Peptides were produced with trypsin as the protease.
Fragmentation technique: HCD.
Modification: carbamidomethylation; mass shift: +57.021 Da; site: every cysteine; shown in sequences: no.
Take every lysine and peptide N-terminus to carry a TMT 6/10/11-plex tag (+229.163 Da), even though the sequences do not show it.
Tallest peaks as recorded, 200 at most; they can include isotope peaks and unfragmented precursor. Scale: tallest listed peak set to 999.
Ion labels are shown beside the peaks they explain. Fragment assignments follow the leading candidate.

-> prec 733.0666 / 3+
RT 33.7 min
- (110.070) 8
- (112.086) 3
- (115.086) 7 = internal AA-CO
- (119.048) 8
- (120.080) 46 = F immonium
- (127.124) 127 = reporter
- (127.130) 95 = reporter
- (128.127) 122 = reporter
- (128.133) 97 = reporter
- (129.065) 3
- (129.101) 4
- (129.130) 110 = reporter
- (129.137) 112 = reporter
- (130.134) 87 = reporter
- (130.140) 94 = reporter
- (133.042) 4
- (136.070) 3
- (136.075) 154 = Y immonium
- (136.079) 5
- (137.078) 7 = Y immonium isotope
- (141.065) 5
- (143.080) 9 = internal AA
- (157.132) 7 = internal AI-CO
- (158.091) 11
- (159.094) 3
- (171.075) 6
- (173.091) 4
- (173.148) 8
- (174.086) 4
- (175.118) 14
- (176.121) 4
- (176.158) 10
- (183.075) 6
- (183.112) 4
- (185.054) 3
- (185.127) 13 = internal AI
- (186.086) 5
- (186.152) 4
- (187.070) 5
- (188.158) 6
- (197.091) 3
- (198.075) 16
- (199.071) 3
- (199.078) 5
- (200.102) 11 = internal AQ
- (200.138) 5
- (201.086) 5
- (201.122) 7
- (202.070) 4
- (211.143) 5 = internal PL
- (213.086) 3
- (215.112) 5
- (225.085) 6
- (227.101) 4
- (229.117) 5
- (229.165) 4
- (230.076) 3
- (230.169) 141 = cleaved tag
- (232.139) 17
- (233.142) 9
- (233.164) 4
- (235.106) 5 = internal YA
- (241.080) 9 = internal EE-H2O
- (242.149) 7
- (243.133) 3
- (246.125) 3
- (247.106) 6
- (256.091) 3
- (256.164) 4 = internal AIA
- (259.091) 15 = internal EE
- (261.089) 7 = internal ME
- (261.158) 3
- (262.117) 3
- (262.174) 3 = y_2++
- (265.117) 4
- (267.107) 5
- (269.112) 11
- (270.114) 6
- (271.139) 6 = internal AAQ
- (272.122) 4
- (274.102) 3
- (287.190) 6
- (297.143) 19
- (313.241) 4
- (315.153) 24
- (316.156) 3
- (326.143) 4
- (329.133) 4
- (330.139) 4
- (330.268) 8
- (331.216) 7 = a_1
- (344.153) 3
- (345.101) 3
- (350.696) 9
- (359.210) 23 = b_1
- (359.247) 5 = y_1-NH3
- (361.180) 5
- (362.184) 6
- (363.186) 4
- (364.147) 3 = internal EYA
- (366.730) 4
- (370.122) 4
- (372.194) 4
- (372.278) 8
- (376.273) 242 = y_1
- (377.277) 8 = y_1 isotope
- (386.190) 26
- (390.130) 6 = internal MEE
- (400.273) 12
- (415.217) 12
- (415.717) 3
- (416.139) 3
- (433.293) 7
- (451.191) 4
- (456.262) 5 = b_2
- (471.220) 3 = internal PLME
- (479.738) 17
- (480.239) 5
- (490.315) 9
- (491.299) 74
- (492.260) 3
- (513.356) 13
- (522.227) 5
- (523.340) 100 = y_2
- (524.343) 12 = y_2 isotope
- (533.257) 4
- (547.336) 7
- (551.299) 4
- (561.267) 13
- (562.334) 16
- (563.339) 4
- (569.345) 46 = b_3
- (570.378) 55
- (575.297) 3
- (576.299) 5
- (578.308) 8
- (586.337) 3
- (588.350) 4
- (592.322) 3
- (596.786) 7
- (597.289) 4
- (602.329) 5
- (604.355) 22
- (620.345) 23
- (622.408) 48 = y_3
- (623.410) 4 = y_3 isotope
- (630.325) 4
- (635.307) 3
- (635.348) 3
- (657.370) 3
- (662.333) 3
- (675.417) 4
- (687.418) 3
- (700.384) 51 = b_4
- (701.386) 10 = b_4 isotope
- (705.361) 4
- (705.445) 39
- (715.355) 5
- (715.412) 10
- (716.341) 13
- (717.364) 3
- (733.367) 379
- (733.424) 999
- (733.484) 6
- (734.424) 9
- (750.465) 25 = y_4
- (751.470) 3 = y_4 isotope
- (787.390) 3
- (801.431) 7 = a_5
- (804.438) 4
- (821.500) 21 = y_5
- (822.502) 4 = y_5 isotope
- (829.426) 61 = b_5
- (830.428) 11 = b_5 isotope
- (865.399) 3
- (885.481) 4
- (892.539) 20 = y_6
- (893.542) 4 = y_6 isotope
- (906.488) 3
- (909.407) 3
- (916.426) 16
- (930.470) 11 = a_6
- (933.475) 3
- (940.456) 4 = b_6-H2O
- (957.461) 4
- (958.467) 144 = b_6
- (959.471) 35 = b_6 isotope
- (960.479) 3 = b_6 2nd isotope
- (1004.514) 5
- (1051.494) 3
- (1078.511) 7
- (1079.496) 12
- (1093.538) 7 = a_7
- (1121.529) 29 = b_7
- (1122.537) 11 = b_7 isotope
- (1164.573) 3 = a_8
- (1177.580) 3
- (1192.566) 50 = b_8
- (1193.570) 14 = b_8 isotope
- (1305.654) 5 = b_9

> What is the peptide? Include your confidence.
EPLMEEYAIAAQVFK, near certain, 99%

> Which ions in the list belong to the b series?
b1, b2, b3, b4, b5, b6, b7, b8 and b9.

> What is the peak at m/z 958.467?
What appears at m/z 958.467 is b_6, namely the first 6 residues (EPLMEE), charge 1+.

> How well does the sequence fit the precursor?
The error is -5.8 ppm, given a calculated m/z of 733.0708.